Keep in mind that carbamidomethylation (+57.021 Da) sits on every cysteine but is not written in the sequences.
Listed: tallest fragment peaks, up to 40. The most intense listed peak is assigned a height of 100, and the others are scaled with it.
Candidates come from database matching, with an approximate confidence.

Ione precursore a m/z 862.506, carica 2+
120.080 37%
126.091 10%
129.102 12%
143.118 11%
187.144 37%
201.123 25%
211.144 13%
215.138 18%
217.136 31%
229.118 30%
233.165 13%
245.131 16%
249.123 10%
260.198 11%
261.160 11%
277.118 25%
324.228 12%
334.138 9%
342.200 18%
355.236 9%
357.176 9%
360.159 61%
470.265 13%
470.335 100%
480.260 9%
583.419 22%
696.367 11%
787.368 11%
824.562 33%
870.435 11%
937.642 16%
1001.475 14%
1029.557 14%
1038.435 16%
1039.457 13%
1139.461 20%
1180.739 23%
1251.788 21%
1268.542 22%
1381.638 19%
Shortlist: {"MLDIANEILQLPLLK": "99%"}
Elemental formula: C79H138N18O22S
Bond coverage: 9 of 14
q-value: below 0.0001
Observed mass: 1722.997 Da
Order not fixed by the main ion series: M1-L2, N6-E7, L9-Q10, P12-L13, L14-K15
Explained peaks:
ion	m/z
y1-H2O	129.102
int(LD-CO)	201.123
int(LP)	211.144
a2	217.136
int(LD)	229.118
b2	245.131
y2	260.198
int(LPL)	324.228
int(LDI)	342.200
int(ILQ)	355.236
int(NEI)	357.176
b3	360.159
int(NEIL)	470.265
y4	470.335
y5	583.419
b7	787.368
y7	824.562
y8	937.642
y10	1180.739
y11	1251.788

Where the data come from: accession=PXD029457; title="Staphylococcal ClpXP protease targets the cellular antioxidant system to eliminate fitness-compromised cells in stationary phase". Material from Staphylococcus aureus was analysed. enzyme=trypsin. Instrument = Orbitrap Fusion Lumos.